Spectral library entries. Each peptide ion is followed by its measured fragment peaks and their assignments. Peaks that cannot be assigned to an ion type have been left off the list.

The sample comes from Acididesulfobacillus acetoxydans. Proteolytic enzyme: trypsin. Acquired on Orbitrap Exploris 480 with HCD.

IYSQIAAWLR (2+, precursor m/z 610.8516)
m/z 101.0715, Int. 8 = Imm-Q | m/z 136.0762, Int. 51 = Imm-Y | m/z 175.1204, Int. 14 = y(1) |
m/z 216.1000, Int. 12 = internal-SQ | m/z 249.1605, Int. 51 = a(2) | m/z 277.1559, Int. 13 = b(2) |
m/z 474.2839, Int. 7 = y(3) | m/z 492.2494, Int. 6 = b(4) | m/z 545.3202, Int. 20 = y(4) |
m/z 601.8467, Int. 10 = p-H2O++ | m/z 616.3595, Int. 52 = y(5) | m/z 729.4476, Int. 30 = y(6) |
m/z 857.5054, Int. 12 = y(7) | m/z 944.5371, Int. 100 = y(8) | m/z 1107.5963, Int. 21 = y(9)
Assignment confidence: 0.90

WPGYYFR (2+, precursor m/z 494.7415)
m/z 112.0879, Int. 2 = Imm-R-NH3 | m/z 120.0812, Int. 11 = Imm-F | m/z 136.0763, Int. 10 = Imm-Y |
m/z 155.0828, Int. 6 = internal-PG | m/z 159.0925, Int. 55 = Imm-W | m/z 175.1200, Int. 15 = y(1) |
m/z 256.1482, Int. 3 = a(2) | m/z 305.1613, Int. 4 = y(2)-NH3 | m/z 318.1446, Int. 4 = internal-PGY |
m/z 322.1901, Int. 7 = y(2) | m/z 401.6993, Int. 32 = y(6)++ | m/z 468.2224, Int. 3 = y(3)-NH3 |
m/z 481.2112, Int. 3 = internal-PGYY | m/z 485.2501, Int. 16 = y(3) | m/z 648.3170, Int. 38 = y(4) |
m/z 705.3393, Int. 54 = y(5) | m/z 802.3921, Int. 100 = y(6)
Assignment confidence: 0.99

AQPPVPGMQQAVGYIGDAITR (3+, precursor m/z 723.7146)
m/z 101.0718, Int. 27 = Imm-Q | m/z 104.0536, Int. 15 = Imm-M | m/z 136.0764, Int. 50 = Imm-Y |
m/z 175.1206, Int. 17 = y(1) | m/z 183.0781, Int. 18 = b(2)-NH3 | m/z 200.1045, Int. 61 = b(2) |
m/z 294.1827, Int. 81 = internal-PPV | m/z 414.1822, Int. 14 = internal-PGMQ | m/z 460.2890, Int. 32 = y(4) |
m/z 575.3173, Int. 17 = y(5) | m/z 613.2827, Int. 20 = internal-PGMQQA | m/z 632.3363, Int. 90 = y(6) |
m/z 745.4232, Int. 36 = y(7) | m/z 906.4574, Int. 43 = b(9) | m/z 908.4745, Int. 42 = y(8) |
m/z 965.5109, Int. 100 = y(9) | m/z 985.5092, Int. 15 = y(19)++ | m/z 1064.5743, Int. 41 = y(10) |
m/z 1135.6128, Int. 13 = y(11)
Assignment confidence: 0.99